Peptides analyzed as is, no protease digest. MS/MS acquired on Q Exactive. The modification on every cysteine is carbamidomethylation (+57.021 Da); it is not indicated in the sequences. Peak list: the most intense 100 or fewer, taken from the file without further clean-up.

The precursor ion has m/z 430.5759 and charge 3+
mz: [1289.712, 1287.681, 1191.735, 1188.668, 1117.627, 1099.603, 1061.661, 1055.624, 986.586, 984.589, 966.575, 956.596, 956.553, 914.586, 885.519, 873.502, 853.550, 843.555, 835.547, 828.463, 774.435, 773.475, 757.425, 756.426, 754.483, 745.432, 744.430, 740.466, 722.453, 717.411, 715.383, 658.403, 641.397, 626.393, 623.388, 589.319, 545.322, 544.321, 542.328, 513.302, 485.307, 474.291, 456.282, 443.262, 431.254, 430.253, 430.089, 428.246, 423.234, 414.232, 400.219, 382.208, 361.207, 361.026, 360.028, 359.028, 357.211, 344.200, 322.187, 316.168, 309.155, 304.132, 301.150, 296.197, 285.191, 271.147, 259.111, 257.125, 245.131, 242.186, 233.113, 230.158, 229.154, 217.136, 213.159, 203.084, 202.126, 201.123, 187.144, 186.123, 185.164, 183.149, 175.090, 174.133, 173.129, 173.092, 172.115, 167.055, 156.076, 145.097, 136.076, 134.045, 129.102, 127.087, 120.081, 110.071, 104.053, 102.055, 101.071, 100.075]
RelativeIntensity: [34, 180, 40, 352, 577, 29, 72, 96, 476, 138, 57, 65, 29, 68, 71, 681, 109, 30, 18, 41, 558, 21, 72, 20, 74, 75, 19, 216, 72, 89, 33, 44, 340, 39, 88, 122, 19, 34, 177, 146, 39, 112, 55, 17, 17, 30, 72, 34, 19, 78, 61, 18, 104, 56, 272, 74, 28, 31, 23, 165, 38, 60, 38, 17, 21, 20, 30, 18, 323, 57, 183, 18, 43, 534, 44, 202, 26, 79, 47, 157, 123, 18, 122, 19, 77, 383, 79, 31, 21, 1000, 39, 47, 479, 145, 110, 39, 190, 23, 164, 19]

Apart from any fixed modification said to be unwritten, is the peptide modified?
Negative.

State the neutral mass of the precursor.
1288.706 Da. Working: subtract the proton mass 1.00728 from the m/z, then multiply by 3.

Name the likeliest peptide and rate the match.
TAMLVGKDLKVD (prob. 0.99)

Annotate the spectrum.
104.05 [Imm-M]; 134.05 [y(1)]; 145.10 [a(2)]; 173.09 [b(2)]; 175.09 [int(AM-CO)]; 185.16 [int(LV-CO)]; 186.12 [int(GK)]; 203.08 [int(AM)]; 213.16 [int(LV)]; 217.14 [int(ML-CO)]; 233.11 [y(2)]; 242.19 [int(LK)]; 245.13 [int(ML)]; 285.19 [int(VGK)]; 301.15 [int(GKD)]; 304.13 [b(3)]; 316.17 [int(AML)]; 344.20 [int(MLV)]; 357.21 [int(KDL)]; 361.21 [y(3)]; 400.22 [int(VGKD)]; 414.23 [int(GKDL)]; 428.25 [y(8)-H2O++]; 456.28 [y(4)-H2O]; 474.29 [y(4)]; 485.31 [int(KDLK)]; 589.32 [y(5)]; 717.41 [y(6)]; 756.43 [y(7)-H2O]; 774.44 [y(7)]; 873.50 [y(8)]; 986.59 [y(9)]; 1117.63 [y(10)]; 1188.67 [y(11)]; 1289.71 [parent]

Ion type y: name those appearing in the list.
y1, y2, y3, y4, y5, y6, y7, y8, y9, y10 and y11.

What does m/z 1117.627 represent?
m/z 1117.627 is y(10): the last 10 residues (MLVGKDLKVD), charge 1+.

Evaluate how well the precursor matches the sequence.
The deviation from the calculated m/z of 430.5760 is -0.2 ppm.

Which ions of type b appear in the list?
b2 and b3.